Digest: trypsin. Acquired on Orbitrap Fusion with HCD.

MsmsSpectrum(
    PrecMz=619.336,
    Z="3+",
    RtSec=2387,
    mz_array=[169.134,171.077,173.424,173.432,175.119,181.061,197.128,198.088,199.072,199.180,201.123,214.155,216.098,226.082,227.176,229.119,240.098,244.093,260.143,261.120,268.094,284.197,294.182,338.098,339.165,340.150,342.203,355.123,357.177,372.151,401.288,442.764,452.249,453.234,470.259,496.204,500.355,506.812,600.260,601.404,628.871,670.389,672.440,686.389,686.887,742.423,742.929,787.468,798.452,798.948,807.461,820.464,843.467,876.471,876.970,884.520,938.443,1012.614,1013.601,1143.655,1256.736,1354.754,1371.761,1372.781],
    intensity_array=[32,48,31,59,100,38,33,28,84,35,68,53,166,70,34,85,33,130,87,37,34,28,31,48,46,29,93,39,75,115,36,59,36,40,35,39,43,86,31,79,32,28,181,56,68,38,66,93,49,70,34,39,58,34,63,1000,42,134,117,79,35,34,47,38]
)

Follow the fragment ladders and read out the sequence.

Precursor (3+) at m/z 619.336: neutral mass 1854.986 Da.

y ions read from the C-terminal end; the starting point is water plus a proton (19.018):
y1 175.119: +156.101 = R
y3 401.288: +226.169 = a gap consistent with L/I + L/I
y4 500.355: +99.067 = V
y5 601.404: +101.049 = T
y6 672.440: +71.036 = A
y7 787.468: +115.028 = D
y8 884.520: +97.052 = P
y9 1012.614: +128.094 = K
y10 1143.655: +131.041 = M
y11 1256.736: +113.081 = L/I
y12 1371.761: +115.025 = D
Last y ion to whole peptide (MH+): 484.23 = an open gap

b ions in order from the N-terminus, measured from a proton (1.007):
b2 244.093: +243.086 = a gap consistent with D + Q, or E + N, or G + W
b3 372.151: +128.058 = Q
b5 600.260: +228.109 = a gap consistent with D + L/I, or E + V, or M + P

The complement of y 1371.761 lies 113.09 from b 372.151: L/I

Sequence with mass gaps: <gap 243.086>QLDLMKPDATV<gap 226.169>R. L is written for L/I.

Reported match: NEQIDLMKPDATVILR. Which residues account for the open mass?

- NE: calculated 243.086, observed 243.086
- IL: calculated 226.168, observed 226.169
Total: 1854.987 Da calculated, 1854.986 Da from the precursor.

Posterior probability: 99%
Peak identities: y1 175.119, IL-CO internal 199.180, TV internal 201.123, a2 216.098, b2-H2O 226.082, IL internal 227.176, ID internal 229.119, b2 244.093, MK internal 260.143, IDL internal 342.203, b3-NH3 355.123, QID internal 357.177, b3 372.151, y3 401.288, y8²⁺ 442.764, QIDL internal 470.259, y4 500.355, y9²⁺ 506.812, b5 600.260, y5 601.404, y11²⁺ 628.871, y6 672.440, y12²⁺ 686.389, y12²⁺ 13C 686.887, y13²⁺ 742.929, y7 787.468, y14-NH3²⁺ 798.452, y14-NH3²⁺ 13C 798.948, y8 884.520, y9 1012.614, y10 1143.655, y11 1256.736, y12 1371.761